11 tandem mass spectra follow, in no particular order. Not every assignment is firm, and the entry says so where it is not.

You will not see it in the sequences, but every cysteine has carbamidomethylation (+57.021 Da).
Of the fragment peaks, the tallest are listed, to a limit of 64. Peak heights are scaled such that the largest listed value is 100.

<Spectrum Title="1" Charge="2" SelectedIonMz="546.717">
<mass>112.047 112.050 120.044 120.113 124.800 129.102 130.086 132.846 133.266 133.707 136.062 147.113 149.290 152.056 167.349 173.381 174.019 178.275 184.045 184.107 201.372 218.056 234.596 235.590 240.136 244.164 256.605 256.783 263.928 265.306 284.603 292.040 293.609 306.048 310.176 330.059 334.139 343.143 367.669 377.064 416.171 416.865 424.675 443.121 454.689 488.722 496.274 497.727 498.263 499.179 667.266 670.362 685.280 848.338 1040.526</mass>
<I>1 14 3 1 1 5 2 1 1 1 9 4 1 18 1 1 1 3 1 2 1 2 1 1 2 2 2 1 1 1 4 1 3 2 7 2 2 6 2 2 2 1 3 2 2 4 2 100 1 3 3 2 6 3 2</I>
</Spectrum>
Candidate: not identified
Neutral mass: 1091.419 Da

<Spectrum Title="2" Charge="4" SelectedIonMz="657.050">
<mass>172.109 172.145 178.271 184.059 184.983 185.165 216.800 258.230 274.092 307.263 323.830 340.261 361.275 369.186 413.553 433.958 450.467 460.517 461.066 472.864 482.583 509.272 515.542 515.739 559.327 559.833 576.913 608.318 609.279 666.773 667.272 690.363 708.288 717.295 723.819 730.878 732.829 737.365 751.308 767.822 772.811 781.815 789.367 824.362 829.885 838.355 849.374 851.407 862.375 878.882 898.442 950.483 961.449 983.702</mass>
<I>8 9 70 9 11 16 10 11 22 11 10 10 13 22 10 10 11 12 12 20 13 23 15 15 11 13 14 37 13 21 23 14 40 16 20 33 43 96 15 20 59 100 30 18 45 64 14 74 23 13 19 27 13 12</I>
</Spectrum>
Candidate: unidentified
Neutral mass: 2624.171 Da

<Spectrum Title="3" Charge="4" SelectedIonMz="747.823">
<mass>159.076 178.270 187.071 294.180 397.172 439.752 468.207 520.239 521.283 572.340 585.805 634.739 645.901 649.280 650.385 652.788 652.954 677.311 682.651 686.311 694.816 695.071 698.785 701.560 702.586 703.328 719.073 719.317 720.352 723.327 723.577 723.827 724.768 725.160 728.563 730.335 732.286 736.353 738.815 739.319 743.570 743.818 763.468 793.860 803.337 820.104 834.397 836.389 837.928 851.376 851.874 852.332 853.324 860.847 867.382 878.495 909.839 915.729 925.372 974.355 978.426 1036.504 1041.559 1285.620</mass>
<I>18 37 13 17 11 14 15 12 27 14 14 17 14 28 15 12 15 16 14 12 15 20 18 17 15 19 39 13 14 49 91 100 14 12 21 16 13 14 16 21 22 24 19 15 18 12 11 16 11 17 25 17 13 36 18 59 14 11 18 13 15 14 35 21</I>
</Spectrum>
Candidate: DAKDKEFTGS[Phospho]QDDGEDEYDLDKLFK - moderate, 80% or DAKDKEFT[Phospho]GSQDDGEDEYDLDKLFK - very low, 15%
The fragments leave the site open.
Neutral mass: 2987.263 Da
Peak assignments under the best match:
m/z 723.827: precursor-H3PO4⁴⁺ iso2
m/z 723.577: precursor-H3PO4⁴⁺ iso1
m/z 878.495: y7
m/z 723.327: precursor-H3PO4⁴⁺
m/z 719.073: y24⁴⁺
m/z 860.847: b16-H3PO4²⁺
m/z 1041.559: y8
m/z 521.283: y8²⁺
m/z 851.874: y14²⁺ iso1
m/z 743.818: precursor-NH3⁴⁺ iso1
m/z 743.570: precursor-NH3⁴⁺
m/z 739.319: b14-H3PO4²⁺ iso1
m/z 1285.620: y10
m/z 763.468: y6
m/z 803.337: b15-H3PO4²⁺
m/z 925.372: b17-H3PO4²⁺
m/z 159.076: a2
m/z 851.376: y14²⁺
m/z 294.180: y2
m/z 738.815: b14-H3PO4²⁺
m/z 793.860: y13²⁺
m/z 978.426: y17-H3PO4²⁺
m/z 650.385: y5
m/z 909.839: b16²⁺
m/z 439.752: y7²⁺
m/z 736.353: y12²⁺
m/z 585.805: y9²⁺
m/z 974.355: b17²⁺
m/z 719.317: y24⁴⁺ iso1
m/z 187.071: b2
m/z 520.239: int DKEF
m/z 652.788: b12-H3PO4²⁺
m/z 834.397: b7

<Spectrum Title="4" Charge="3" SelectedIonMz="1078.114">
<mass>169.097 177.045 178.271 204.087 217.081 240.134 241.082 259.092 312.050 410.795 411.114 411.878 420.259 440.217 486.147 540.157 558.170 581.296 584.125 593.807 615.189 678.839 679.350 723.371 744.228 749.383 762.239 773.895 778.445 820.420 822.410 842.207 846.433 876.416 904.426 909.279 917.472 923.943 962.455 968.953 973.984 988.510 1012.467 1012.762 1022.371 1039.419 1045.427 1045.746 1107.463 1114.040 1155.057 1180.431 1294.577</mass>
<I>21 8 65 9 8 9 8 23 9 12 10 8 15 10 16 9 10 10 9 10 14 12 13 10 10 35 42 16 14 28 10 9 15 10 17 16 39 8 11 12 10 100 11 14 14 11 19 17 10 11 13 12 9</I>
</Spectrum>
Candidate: unknown
Neutral mass: 3231.320 Da

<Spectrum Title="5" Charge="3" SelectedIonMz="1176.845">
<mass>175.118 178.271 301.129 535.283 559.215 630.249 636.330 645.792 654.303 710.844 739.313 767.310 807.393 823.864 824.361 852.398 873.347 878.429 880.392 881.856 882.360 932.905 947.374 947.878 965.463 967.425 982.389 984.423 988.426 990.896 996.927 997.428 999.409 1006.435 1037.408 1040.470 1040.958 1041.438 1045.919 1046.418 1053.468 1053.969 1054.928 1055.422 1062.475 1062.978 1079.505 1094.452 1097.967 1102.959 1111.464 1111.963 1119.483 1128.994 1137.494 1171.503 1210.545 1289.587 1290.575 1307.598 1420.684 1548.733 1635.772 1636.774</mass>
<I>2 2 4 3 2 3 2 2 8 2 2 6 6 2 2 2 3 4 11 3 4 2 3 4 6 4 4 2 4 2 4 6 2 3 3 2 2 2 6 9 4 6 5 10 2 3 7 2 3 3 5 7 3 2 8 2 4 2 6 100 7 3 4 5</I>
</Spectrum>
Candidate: HYEEAHISTS[Phospho]PNTTNMSQIPMNSAGNTSSSVR - moderate, 75% or HYEEAHIST[Phospho]SPNTTNMSQIPMNSAGNTSSSVR - very low, 10% or HYEEAHISTSPNT[Phospho]TNMSQIPMNSAGNTSSSVR - very low, 5% or HYEEAHISTSPNTT[Phospho]NMSQIPMNSAGNTSSSVR - very low, 5%
The fragments leave the site open.
Neutral mass: 3527.513 Da
Peak assignments under the best match:
m/z 1307.598: y13
m/z 880.392: b7
m/z 1055.422: b18²⁺ iso1
m/z 1046.418: b18-H2O²⁺ iso1
m/z 654.303: y13²⁺
m/z 1137.494: b10-H3PO4
m/z 1079.505: y11
m/z 1111.963: b19²⁺ iso1
m/z 1420.684: y14
m/z 807.393: y8
m/z 1045.919: b18-H2O²⁺
m/z 1290.575: y13-NH3
m/z 767.310: b6
m/z 965.463: y10
m/z 1054.928: b18²⁺
m/z 1111.464: b19²⁺
m/z 1636.774: y16 iso1
m/z 301.129: b2
m/z 1635.772: y16
m/z 882.360: b15²⁺ iso1
m/z 967.425: b8
m/z 947.878: b16²⁺ iso1
m/z 1210.545: y12
m/z 878.429: y9
m/z 1102.959: b19-NH3²⁺
m/z 881.856: b15²⁺
m/z 630.249: b5
m/z 873.347: b15-NH3²⁺
m/z 535.283: y5
m/z 1548.733: y15
m/z 947.374: b16²⁺
m/z 1289.587: y13-H2O
m/z 710.844: y14²⁺
m/z 636.330: y6
m/z 1062.475: y11-NH3
m/z 990.896: b17²⁺
m/z 559.215: b4
m/z 852.398: a7
m/z 739.313: a6
m/z 645.792: y13-NH3²⁺
m/z 175.118: y1

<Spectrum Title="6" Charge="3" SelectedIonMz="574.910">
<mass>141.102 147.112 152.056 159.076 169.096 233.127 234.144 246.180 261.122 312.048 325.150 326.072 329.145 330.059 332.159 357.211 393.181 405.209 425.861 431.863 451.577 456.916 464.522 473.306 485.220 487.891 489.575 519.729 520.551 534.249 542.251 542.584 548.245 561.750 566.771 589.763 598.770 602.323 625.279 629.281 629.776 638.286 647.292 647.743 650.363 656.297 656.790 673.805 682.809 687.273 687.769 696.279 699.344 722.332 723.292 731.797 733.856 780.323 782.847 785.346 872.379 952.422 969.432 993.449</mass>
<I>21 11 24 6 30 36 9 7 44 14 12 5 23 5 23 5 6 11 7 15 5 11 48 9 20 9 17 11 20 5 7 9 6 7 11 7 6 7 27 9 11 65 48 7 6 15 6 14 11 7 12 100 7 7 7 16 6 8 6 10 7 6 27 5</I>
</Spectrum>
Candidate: YPAPGTS[Phospho]PSHNEGNSK - high, 95%
Neutral mass: 1721.708 Da
Peak assignments:
m/z 696.279: y13²⁺
m/z 464.522: y13³⁺
m/z 647.292: y13-H3PO4²⁺
m/z 261.122: b2
m/z 233.127: a2
m/z 169.096: int PA
m/z 969.432: y9
m/z 332.159: b3
m/z 141.102: int PA-CO
m/z 520.551: y15³⁺
m/z 485.220: y9²⁺
m/z 731.797: y14²⁺
m/z 656.297: b7-H3PO4
m/z 687.769: y13-NH3²⁺
m/z 682.809: y14-H3PO4²⁺
m/z 405.209: y4
m/z 519.729: y10-H3PO4²⁺
m/z 147.112: y1
m/z 785.346: y7
m/z 234.144: y2
m/z 542.584: precursor-H3PO4³⁺ iso1
m/z 780.323: y15²⁺
m/z 687.273: y13-H2O²⁺
m/z 872.379: y8
m/z 542.251: precursor-H3PO4³⁺
m/z 723.292: y14-NH3²⁺
m/z 159.076: int GT
m/z 393.181: y7²⁺
m/z 598.770: y12-H3PO4²⁺
m/z 326.072: int GTS[Phospho]
m/z 534.249: y5

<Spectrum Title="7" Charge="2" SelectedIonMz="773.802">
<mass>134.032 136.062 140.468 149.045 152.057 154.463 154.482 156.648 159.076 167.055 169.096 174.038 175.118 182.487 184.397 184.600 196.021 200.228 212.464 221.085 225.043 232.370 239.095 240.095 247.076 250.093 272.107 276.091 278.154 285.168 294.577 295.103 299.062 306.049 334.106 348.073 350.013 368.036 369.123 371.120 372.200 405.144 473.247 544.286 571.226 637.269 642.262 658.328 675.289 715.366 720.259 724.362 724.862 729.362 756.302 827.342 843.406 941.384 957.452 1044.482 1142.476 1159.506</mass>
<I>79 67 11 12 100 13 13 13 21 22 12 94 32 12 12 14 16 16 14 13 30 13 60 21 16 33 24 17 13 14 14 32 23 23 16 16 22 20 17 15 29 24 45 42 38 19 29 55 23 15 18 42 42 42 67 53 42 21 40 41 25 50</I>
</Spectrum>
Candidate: ASMDSNNANATQS[Phospho]R - high, 95%
Neutral mass: 1545.589 Da
Peak assignments:
m/z 756.302: y6
m/z 658.328: y6-H3PO4
m/z 827.342: y7
m/z 1159.506: y11-H3PO4
m/z 473.247: y4-H3PO4
m/z 544.286: y5-H3PO4
m/z 843.406: y8-H3PO4
m/z 729.362: y7-H3PO4
m/z 1044.482: y10-H3PO4
m/z 957.452: y9-H3PO4
m/z 571.226: y4
m/z 175.118: y1
m/z 372.200: y3-H3PO4
m/z 642.262: y5
m/z 272.107: b3-H2O
m/z 405.144: b4
m/z 159.076: b2
m/z 941.384: y8
m/z 720.259: b7
m/z 334.106: int SMD
m/z 247.076: int MD

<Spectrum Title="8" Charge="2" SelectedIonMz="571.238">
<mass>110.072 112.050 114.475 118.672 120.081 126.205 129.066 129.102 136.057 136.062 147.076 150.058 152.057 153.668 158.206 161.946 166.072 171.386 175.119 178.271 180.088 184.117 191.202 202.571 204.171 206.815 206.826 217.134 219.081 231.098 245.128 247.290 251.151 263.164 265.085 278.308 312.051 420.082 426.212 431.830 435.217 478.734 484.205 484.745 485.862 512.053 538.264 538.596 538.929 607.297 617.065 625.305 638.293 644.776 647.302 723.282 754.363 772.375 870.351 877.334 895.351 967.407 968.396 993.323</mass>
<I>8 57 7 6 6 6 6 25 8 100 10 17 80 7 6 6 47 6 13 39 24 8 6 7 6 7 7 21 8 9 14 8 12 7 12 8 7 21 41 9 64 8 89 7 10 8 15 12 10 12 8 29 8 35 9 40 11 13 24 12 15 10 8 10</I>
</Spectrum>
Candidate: not identified
Neutral mass: 1140.461 Da

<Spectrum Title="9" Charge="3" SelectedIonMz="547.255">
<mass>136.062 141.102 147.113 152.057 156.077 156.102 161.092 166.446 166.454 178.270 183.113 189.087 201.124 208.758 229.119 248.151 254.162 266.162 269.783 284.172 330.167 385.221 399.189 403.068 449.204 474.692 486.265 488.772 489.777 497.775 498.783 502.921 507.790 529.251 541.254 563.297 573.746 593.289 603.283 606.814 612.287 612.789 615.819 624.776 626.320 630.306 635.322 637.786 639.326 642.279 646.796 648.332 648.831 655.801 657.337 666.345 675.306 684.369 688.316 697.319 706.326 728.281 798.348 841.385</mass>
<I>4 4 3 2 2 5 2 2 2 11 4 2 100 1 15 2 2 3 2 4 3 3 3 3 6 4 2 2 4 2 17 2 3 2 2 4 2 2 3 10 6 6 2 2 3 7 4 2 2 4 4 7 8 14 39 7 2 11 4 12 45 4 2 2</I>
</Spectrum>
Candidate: DITSMART[Phospho]PTTTHK - high, 95%
Neutral mass: 1638.743 Da
Peak assignments:
m/z 201.124: a2
m/z 706.326: y12²⁺
m/z 657.337: y12-H3PO4²⁺
m/z 229.119: b2
m/z 655.801: y11²⁺
m/z 697.319: y12-H2O²⁺
m/z 684.369: y6
m/z 606.814: y11-H3PO4²⁺
m/z 612.789: y10²⁺ iso1
m/z 612.287: y10²⁺
m/z 284.172: y2
m/z 563.297: y10-H3PO4²⁺
m/z 646.796: y11-H2O²⁺
m/z 385.221: y3
m/z 147.113: y1
m/z 266.162: y2-H2O
m/z 603.283: y10-H2O²⁺
m/z 399.189: b4-H2O
m/z 330.167: b3
m/z 497.775: y9-H3PO4²⁺
m/z 161.092: int TS-CO
m/z 486.265: y4
m/z 541.254: precursor-H2O³⁺
m/z 189.087: int TS

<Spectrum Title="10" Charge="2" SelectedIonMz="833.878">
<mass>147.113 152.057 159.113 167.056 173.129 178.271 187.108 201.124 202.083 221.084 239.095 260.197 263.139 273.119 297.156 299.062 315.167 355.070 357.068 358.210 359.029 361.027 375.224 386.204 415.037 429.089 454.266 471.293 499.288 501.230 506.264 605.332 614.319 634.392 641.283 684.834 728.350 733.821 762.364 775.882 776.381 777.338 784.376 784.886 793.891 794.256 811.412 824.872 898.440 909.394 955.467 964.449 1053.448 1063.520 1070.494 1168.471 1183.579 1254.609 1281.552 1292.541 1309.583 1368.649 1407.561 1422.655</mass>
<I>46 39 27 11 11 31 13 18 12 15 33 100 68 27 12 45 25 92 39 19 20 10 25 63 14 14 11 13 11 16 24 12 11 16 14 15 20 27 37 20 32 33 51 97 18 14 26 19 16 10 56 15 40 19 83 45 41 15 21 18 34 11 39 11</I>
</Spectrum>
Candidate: ISNALDGSHS[Phospho]VMDLK - high, 90% or ISNALDGS[Phospho]HSVMDLK - very low, 5%
The fragments leave the site open.
Neutral mass: 1665.741 Da
Peak assignments under the best match:
m/z 260.197: y2
m/z 784.886: precursor-H3PO4²⁺
m/z 1070.494: y10-H3PO4
m/z 386.204: b4
m/z 955.467: y9-H3PO4
m/z 147.113: y1
m/z 1168.471: y10
m/z 1183.579: y11-H3PO4
m/z 1053.448: y9
m/z 1407.561: b13
m/z 1309.583: b13-H3PO4
m/z 777.338: y14²⁺
m/z 273.119: int SNA
m/z 733.821: y13²⁺
m/z 811.412: y7-H3PO4
m/z 315.167: b3
m/z 375.224: y3
m/z 506.264: y4
m/z 1281.552: y11
m/z 728.350: y14-H3PO4²⁺
m/z 1063.520: b11-H3PO4
m/z 358.210: a4
m/z 824.872: precursor-H2O²⁺
m/z 201.124: b2
m/z 1292.541: b12
m/z 898.440: y8-H3PO4
m/z 1254.609: y12-H3PO4
m/z 684.834: y13-H3PO4²⁺
m/z 964.449: b10-H3PO4
m/z 641.283: y11²⁺
m/z 471.293: a5
m/z 202.083: int SN
m/z 297.156: b3-H2O
m/z 605.332: y5
m/z 173.129: a2
m/z 499.288: b5
m/z 614.319: b6
m/z 1368.649: y13-H3PO4
m/z 909.394: y7

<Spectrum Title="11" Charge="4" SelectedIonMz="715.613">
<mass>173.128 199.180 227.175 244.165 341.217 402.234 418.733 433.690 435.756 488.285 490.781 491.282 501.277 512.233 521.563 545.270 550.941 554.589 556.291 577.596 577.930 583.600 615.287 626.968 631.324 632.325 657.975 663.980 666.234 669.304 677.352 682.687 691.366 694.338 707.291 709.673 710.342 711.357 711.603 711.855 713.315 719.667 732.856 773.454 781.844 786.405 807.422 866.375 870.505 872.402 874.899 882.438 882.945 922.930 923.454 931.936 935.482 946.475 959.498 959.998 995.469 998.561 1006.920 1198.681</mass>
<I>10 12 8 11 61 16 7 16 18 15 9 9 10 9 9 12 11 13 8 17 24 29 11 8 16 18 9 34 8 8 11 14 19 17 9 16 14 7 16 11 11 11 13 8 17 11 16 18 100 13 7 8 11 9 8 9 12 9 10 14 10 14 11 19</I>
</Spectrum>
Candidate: no confident match
Neutral mass: 2858.423 Da

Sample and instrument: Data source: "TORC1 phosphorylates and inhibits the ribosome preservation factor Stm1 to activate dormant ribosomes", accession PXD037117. Species in the dataset: Saccharomyces cerevisiae and Homo sapiens. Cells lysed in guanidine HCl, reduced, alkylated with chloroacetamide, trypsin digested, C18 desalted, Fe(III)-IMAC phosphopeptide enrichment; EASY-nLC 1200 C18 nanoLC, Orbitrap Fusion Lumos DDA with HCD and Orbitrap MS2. The mass spectrometer used for acquisition was Orbitrap Fusion Lumos.